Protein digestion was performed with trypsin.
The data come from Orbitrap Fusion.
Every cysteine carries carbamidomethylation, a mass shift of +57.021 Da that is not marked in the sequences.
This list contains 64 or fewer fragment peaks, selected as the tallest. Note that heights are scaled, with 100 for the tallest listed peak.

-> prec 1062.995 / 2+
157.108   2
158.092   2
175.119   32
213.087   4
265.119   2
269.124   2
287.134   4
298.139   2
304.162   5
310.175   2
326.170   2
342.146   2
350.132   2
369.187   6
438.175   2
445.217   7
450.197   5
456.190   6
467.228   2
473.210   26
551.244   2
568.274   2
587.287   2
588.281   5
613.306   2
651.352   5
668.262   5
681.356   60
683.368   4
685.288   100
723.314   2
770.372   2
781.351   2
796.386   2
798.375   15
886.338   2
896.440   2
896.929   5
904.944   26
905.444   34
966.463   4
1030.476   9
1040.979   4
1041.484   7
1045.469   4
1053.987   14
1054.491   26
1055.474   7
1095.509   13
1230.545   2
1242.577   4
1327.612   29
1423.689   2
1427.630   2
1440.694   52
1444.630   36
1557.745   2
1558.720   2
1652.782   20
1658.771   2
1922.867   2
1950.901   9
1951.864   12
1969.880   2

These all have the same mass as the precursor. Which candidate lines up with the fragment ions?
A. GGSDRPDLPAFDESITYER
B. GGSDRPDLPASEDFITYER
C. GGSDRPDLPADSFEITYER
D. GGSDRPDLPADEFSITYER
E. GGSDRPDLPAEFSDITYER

Answer: E (GGSDRPDLPAEFSDITYER).

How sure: very strong
Identified fragments: y1-H2O = 157.108; y1-NH3 = 158.092; y1 = 175.119; internal PD = 213.087; internal TY = 265.119; y2-NH3 = 287.134; internal PAE = 298.139; y2 = 304.162; internal PDL = 326.170; internal FSD = 350.132; internal DRP = 369.187; a5 = 445.217; y3-NH3 = 450.197; b5-NH3 = 456.190; y3 = 467.228; b5 = 473.210; y4-NH3 = 551.244; y4 = 568.274; b7-NH3 = 668.262; y5 = 681.356; b7 = 685.288; b8-NH3 = 781.351; y6 = 796.386; b8 = 798.375; y15-NH3^2+ = 896.440; y15^2+ = 904.944; y15^2+ M+1 = 905.444; b10 = 966.463; y8 = 1030.476; prec-H2O^2+ = 1053.987; prec-NH3^2+ = 1054.491; b11 = 1095.509; y10 = 1230.545; b12 = 1242.577; y11 = 1327.612; y12-NH3 = 1423.689; b14-NH3 = 1427.630; y12 = 1440.694; b14 = 1444.630; b15 = 1557.745; y14 = 1652.782; b16 = 1658.771; a18 = 1922.867; b18 = 1950.901